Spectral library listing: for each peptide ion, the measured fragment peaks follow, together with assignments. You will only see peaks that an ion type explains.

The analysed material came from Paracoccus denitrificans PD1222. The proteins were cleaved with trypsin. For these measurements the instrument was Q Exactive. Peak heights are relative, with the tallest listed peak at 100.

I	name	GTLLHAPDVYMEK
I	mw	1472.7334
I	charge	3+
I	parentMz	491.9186
[104.054,14.47] <M immonium>; [110.072,92.92] <H immonium>; [129.103,44.07] <y1-H2O>; [130.087,27.39] <y1-NH3>; [131.082,100.00] <a2>; [136.076,57.57] <Y immonium>; [141.066,14.37] <b2-H2O>; [147.113,40.45] <y1>;
[159.077,63.77] <b2>; [181.109,25.15] <int. HA-CO>; [209.104,80.52] <int. HA>; [213.087,20.15] <int. PD>; [223.156,13.46] <int. LH-CO>; [251.151,63.67] <int. LH>; [252.650,12.93] <b5-H2O++>; [254.150,19.03] <b3-H2O>;
[258.145,42.50] <y2-H2O>; [276.156,38.92] <y2>; [312.156,15.66] <int. PDV>; [322.188,33.52] <int. LHA>; [364.234,56.49] <int. LLH>; [407.196,49.17] <y3>; [421.181,11.91] <int. HAPD>; [435.272,23.73] <int. LLHA>;
[441.207,17.10] <y7++>; [545.256,59.08] <y9++>; [570.260,60.99] <y4>; [593.341,14.00] <b6>; [601.797,13.72] <y10++>; [669.328,28.47] <y5>; [784.357,19.92] <y6>; [805.422,11.40] <b8>;
[881.407,95.21] <y7>; [952.444,59.18] <y8>
ID confidence: high, 99%